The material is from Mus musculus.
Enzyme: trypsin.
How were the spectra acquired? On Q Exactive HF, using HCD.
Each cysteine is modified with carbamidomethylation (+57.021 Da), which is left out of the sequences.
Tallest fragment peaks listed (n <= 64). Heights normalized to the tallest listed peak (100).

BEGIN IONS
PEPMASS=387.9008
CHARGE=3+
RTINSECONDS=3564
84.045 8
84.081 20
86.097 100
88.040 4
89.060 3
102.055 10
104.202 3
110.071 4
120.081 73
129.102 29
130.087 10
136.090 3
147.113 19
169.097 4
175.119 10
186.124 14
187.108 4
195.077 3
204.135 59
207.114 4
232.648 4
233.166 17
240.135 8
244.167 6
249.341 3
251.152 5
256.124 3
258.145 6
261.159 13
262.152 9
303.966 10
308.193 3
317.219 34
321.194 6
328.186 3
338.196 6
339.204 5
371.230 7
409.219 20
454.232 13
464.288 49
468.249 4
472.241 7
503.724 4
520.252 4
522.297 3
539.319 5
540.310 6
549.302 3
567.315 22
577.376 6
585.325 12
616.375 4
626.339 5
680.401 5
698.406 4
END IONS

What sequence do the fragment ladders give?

Since the precursor at m/z 387.9008 has charge 3+, its neutral mass is 1160.681 Da.

y series read C-terminus first; origin at water plus a proton (19.018):
y1 147.113: +128.095 = K
y2 204.135: +57.022 = G
y3 317.219: +113.084 = L/I
y4 464.288: +147.069 = F
y5 577.376: +113.088 = L/I
Subtract the last y ion from the whole peptide (MH+): 584.31 = a gap that this step does not resolve

b ions in order from the N-terminus, measured from a proton (1.007):
b2 258.145: +257.138 = possibly E + K, or R + T
b4 472.241: +214.096 = possibly D + V
b5 585.325: +113.084 = L/I
b6 698.406: +113.081 = L/I

Partial sequence: <gap 257.138><gap 214.096>LLFLGK. L stands for leucine or isoleucine, which have the same mass.

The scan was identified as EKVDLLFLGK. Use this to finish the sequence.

257.138: EK, 257.138 by calculation
214.096: VD, 214.095 by calculation
Calculated mass 1160.681 Da; observed 1160.681 Da.

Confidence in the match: 99%
Peak labels: [(86.097, "imm. L/I"), (120.081, "imm. F"), (204.135, "y2"), (464.288, "y4"), (317.219, "y3"), (129.102, "y1-H2O"), (567.315, "b5-H2O"), (84.081, "imm. K-NH3"), (147.113, "y1"), (233.166, "int(LF-CO)"), (186.124, "y2-H2O"), (261.159, "int(LF)"), (454.232, "b4-H2O"), (585.325, "b5"), (130.087, "y1-NH3"), (102.055, "a1"), (240.135, "b2-H2O"), (84.045, "imm. E-H2O"), (472.241, "b4"), (258.145, "b2"), (577.376, "y5"), (339.204, "b3-H2O"), (680.401, "b6-H2O"), (232.648, "y4++"), (187.108, "y2-NH3"), (698.406, "b6"), (88.040, "imm. D"), (328.186, "int(VDL)")]